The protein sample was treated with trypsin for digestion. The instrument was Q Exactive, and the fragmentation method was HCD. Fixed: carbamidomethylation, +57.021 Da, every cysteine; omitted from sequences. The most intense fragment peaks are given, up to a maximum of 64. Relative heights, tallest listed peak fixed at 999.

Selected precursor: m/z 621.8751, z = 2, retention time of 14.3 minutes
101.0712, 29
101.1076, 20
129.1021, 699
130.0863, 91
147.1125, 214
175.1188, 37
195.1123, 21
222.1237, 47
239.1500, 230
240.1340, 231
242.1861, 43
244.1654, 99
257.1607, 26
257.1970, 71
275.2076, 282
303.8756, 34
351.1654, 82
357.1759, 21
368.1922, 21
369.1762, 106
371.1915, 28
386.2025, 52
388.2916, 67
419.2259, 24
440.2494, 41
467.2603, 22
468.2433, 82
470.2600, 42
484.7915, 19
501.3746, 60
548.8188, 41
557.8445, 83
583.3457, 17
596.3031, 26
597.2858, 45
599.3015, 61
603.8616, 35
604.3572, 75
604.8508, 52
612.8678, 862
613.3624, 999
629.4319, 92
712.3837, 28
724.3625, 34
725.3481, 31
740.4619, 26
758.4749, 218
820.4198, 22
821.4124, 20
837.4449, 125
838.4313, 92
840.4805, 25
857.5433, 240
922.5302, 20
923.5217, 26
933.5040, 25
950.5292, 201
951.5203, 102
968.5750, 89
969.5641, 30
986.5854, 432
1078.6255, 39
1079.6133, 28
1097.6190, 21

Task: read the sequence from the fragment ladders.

Taking the precursor at m/z 621.8751 with its charge of 2+, we get a neutral mass of 1241.736 Da.

y ions, from the C-terminus, starting at water plus a proton (19.018):
y1 147.1125: +128.0947 = K
y2 275.2076: +128.0951 = K
y3 388.2916: +113.0840 = L/I
y4 501.3746: +113.0830 = L/I
y5 629.4319: +128.0573 = Q
y6 758.4749: +129.0430 = E
y7 857.5433: +99.0684 = V
y8 986.5854: +129.0421 = E
Taking the last y ion from MH+ leaves 256.16 = a gap (could be K + Q, in either order)

b ladder, starting at 1.007 for a proton, read from the N-terminus:
b2 257.1607: +256.1534 = a gap (could be K + Q, in either order)
b3 386.2025: +129.0418 = E

Sequence with mass gaps: [256.1534 Da]EVEQLLKK. Each L may be isoleucine.

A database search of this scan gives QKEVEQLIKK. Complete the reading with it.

QK weighs 256.154, for the gap of 256.1534.
Calculated mass 1241.734 Da; observed 1241.736 Da.

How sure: 99%
Explained peaks: 101.0712 [a1] | 101.1076 [Imm-K] | 129.1021 [y1-H2O] | 130.0863 [y1-NH3] | 147.1125 [y1] | 239.1500 [b2-H2O] | 240.1340 [b2-NH3] | 242.1861 [int. IK] | 257.1607 [b2] | 257.1970 [y2-H2O] | 275.2076 [y2] | 357.1759 [int. VEQ] | 368.1922 [b3-H2O] | 369.1762 [b3-NH3] | 371.1915 [int. EQL] | 386.2025 [b3] | 388.2916 [y3] | 419.2259 [b7-H2O++] | 467.2603 [b4-H2O] | 468.2433 [b4-NH3] | 470.2600 [int. VEQL] | 484.7915 [y8-H2O++] | 501.3746 [y4] | 548.8188 [b9++] | 557.8445 [y9++] | 596.3031 [b5-H2O] | 597.2858 [b5-NH3] | 612.8678 [precursor-H2O++] | 613.3624 [precursor-NH3++] | 629.4319 [y5] | 724.3625 [b6-H2O] | 725.3481 [b6-NH3] | 740.4619 [y6-H2O] | 758.4749 [y6] | 837.4449 [b7-H2O] | 838.4313 [b7-NH3] | 857.5433 [y7] | 950.5292 [b8-H2O] | 951.5203 [b8-NH3] | 968.5750 [y8-H2O] | 969.5641 [y8-NH3] | 986.5854 [y8] | 1078.6255 [b9-H2O] | 1079.6133 [b9-NH3]